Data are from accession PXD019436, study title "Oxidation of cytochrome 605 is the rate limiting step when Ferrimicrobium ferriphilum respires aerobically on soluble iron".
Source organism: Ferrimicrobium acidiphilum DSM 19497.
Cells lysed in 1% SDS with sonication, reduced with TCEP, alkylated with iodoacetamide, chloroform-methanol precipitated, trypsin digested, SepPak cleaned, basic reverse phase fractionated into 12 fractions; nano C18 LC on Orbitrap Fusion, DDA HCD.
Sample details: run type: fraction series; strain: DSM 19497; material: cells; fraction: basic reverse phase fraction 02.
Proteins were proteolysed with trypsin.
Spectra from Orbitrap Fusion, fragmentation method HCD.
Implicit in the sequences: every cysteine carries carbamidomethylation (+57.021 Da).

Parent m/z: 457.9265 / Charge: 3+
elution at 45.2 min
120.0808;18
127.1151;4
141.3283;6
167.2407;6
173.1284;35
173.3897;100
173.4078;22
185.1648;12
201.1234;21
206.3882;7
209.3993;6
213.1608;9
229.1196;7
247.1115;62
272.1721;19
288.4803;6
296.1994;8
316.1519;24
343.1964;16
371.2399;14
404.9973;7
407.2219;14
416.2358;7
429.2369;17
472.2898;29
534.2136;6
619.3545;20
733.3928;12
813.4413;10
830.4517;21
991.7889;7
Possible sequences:
1) SLDLIPNFTVPR 0.99
Error: +1.4 ppm
Intensity explained: 47%
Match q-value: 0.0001
Taxon: Ferrimicrobium acidiphilum
Precursor neutral mass: 1370.758 Da
Interpreted peaks:
m/z 120.0808: Imm-F
m/z 173.1284: a2
m/z 201.1234: b2
m/z 229.1196: int LD
m/z 272.1721: y2
m/z 316.1519: b3
m/z 371.2399: y3
m/z 407.2219: y7-NH3++
m/z 429.2369: b4
m/z 472.2898: y4
m/z 619.3545: y5
m/z 733.3928: y6
m/z 813.4413: y7-NH3
m/z 830.4517: y7